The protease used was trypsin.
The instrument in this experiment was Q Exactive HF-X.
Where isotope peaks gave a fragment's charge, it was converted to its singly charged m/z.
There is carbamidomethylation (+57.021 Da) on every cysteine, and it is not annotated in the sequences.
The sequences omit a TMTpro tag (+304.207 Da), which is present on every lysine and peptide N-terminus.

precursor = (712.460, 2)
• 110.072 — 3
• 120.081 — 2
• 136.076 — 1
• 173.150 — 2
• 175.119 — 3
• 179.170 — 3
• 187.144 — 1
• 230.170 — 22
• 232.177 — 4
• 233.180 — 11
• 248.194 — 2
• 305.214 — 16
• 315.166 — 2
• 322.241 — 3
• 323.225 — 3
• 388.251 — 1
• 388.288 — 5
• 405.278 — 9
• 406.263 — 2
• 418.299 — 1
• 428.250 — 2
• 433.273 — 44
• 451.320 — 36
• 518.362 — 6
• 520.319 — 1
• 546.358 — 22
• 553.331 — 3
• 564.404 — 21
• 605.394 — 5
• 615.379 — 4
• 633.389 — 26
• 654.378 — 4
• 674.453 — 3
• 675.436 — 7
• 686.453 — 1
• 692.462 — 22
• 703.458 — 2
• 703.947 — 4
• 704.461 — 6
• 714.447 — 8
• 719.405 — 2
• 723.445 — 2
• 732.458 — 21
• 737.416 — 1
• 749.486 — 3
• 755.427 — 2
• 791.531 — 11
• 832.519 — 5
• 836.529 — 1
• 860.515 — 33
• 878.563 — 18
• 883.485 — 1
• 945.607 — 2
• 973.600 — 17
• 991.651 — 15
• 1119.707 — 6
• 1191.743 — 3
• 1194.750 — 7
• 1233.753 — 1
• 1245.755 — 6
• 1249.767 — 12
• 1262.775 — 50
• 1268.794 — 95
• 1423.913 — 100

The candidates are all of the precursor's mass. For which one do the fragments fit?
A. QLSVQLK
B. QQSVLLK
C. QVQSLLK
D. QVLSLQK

The answer is A. The b and y ion matches total 12 for A, 6 for B, 6 for C and 6 for D.

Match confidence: near certain, 99%
Fragment assignments: 305.214 whole tag, 315.166 SVQ internal, 405.278 a1+, 428.250 LSVQ internal, 433.273 b1+, 451.320 y1+, 518.362 a2+, 546.358 b2+, 564.404 y2+, 605.394 a3+, 615.379 b3-H2O+, 633.389 b3+, 674.453 y3-H2O+, 675.436 y3-NH3+, 692.462 y3+, 703.458 precursor-H2O++, 703.947 precursor-NH3++, 704.461 a4+, 714.447 b4-H2O+, 732.458 b4+, 791.531 y4+, 832.519 a5+, 860.515 b5+, 878.563 y5+, 945.607 a6+, 973.600 b6+, 991.651 y6+, 1423.913 precursor+